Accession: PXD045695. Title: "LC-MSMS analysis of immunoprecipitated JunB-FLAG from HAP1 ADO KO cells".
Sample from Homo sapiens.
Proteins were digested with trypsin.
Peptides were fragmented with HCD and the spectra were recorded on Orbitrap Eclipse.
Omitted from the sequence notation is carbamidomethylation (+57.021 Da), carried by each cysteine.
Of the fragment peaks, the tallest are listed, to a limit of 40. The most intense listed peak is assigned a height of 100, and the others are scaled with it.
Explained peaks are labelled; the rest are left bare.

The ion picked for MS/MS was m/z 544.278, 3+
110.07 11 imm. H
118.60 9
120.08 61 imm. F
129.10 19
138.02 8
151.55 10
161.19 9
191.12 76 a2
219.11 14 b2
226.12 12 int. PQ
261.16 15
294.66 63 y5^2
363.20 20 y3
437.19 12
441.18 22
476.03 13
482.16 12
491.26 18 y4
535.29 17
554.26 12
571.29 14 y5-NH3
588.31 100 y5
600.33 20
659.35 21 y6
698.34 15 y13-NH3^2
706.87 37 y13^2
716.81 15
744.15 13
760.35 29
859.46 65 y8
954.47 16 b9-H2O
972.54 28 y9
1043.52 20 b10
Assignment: AFSESHISLAPQSTR
Probability correct: 99%
Other candidates: none in contention
Mods: none
Elemental formula: C70H111N21O24
Monoisotopic mass: 1629.8111 Da
Share of listed intensity explained: 72%
Cleavages seen: 7 of 14
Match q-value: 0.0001
Measured neutral mass: 1629.812 Da